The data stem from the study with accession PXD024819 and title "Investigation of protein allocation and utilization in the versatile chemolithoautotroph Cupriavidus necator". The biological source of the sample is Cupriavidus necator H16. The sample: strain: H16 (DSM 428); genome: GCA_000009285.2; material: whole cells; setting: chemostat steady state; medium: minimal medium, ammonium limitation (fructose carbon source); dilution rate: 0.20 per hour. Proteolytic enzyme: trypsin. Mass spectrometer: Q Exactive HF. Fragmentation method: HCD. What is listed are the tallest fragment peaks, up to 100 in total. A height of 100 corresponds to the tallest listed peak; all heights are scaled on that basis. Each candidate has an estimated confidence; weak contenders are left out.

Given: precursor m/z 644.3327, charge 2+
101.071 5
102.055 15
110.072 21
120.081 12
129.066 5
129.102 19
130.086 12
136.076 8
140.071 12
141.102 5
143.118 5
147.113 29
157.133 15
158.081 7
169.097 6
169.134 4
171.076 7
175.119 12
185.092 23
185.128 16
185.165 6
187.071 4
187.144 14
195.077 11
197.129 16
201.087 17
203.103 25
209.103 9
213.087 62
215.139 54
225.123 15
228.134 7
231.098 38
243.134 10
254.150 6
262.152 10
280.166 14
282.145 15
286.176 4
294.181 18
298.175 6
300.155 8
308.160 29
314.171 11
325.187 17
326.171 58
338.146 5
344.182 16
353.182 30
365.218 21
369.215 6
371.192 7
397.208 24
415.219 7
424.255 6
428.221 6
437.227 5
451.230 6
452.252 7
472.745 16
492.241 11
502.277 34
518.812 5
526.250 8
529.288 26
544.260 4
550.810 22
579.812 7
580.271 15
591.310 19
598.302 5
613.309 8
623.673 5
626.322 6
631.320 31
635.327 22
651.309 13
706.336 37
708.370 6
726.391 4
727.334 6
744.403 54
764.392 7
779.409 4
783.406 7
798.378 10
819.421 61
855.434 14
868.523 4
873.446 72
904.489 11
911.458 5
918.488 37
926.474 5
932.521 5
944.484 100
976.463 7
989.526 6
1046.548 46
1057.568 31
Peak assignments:
* 147.11 = y1 +K
* 294.18 = y2 +F
* 365.22 = y3 +A
* 502.28 = y4 +H
* 631.32 = y5 +E
* 744.40 = y6 +L
* 873.45 = y7 +E
* 437.23 = y7++
* 944.48 = y8 +A
* 472.75 = y8++
* 1057.57 = y9 +L
* 529.29 = y9++
* 579.81 = y10++ +T
* 231.10 = b2 +ET
* 344.18 = b3 +L
* 415.22 = b4 +A
* 544.26 = b5 +E
* 129.10 = y1-H2O
* 130.09 = y1-NH3
* 613.31 = y5-H2O
* 726.39 = y6-H2O
* 855.43 = y7-H2O
* 428.22 = y7-H2O++
* 926.47 = y8-H2O
* 213.09 = b2-H2O
* 326.17 = b3-H2O
* 397.21 = b4-H2O
* 526.25 = b5-H2O
* 102.06 = a1
* 203.10 = a2
* 635.33 = prec-H2O++
* 157.13 = internal-LA-CO
* 185.13 = internal-LA
* 187.14 = internal-TL-CO
* 197.13 = internal-TL-H2O
* 201.09 = internal-AE
* 209.10 = internal-HA
* 215.14 = internal-TL
* 225.12 = internal-EL-H2O
* 243.13 = internal-EL
* 286.18 = internal-TLA
* 314.17 = internal-LAE
* 338.15 = internal-EHA
* 451.23 = internal-LEHA
* 110.07 = imm(H)
* 120.08 = imm(F)
Matches:
1) ETLAELEHAFK (99%)
Chemical formula: C58H90N14O19 | Matched intensity: 61% | Cleavages seen: 10 of 10 | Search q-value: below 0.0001 | Protein's organism: Cupriavidus necator